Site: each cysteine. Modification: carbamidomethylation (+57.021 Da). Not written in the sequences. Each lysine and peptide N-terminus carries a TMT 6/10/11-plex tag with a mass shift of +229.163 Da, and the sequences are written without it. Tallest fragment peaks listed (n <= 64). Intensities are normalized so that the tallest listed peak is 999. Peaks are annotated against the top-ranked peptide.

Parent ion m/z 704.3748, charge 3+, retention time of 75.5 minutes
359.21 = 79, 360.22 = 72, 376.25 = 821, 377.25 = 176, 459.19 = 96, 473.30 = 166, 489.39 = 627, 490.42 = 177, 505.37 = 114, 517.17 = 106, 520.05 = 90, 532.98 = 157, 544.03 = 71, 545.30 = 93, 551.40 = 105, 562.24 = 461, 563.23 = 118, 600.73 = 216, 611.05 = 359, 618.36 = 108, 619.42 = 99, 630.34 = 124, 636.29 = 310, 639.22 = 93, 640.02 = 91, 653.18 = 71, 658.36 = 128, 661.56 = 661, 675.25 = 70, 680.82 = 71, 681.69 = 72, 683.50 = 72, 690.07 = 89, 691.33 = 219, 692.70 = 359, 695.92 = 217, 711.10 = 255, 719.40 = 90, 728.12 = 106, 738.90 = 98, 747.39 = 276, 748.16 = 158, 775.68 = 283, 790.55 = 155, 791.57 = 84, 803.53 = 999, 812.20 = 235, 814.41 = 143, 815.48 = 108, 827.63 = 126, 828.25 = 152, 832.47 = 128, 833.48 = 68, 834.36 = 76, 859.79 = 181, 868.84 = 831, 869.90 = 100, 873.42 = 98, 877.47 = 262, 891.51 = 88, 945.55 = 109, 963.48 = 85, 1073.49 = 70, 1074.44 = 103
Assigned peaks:
y1 +K	376.25
y2 +E	505.37
y3 +G	562.24
y4 +E	691.33
y5 +V	790.55
b3 +STV	517.17
b4 +I	630.34
b6 +AM	832.47
b7 +M	963.48
b8²⁺ +T	532.98
b10²⁺ +QE	661.56
b11²⁺ +V	711.10
b12²⁺ +E	775.68
b14²⁺ +GE	868.84
y1-NH3	359.21
y3-NH3	545.30
b5-H2O	683.50
b6-H2O	814.41
a3	489.39
y1 iso1	377.25
y3 iso1	563.23
y5 iso1	791.57
b6 iso1	833.48
First choice: STVIAMMTQEVEGEK (confidence 99%)
Calculated mass: 2110.1056 Da
Precursor mass error: -1.4 ppm
Bond coverage: 10 of 14
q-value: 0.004
Protein: Tyrosine-protein phosphatase non-receptor type 13 (PTPN13, Q12923)
Position in protein: 2302-2316
Species: Homo sapiens
Measured neutral mass: 2110.103 Da

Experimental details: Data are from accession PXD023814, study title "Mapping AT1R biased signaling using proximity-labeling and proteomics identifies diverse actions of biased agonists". The origin of the sample is Homo sapiens. Conditions of this sample: material: cells (streptavidin-enriched proximity-labeled proteins); genotype: doxycycline-inducible AT1R-APEX overexpression; extract: biotin-streptavidin enrichment; method: TMT multiplexed labeling, Orbitrap. Proteolysis: trypsin. For these spectra the fragmentation method was CID. Fragment masses are of low resolution, good to about 0.5 m/z.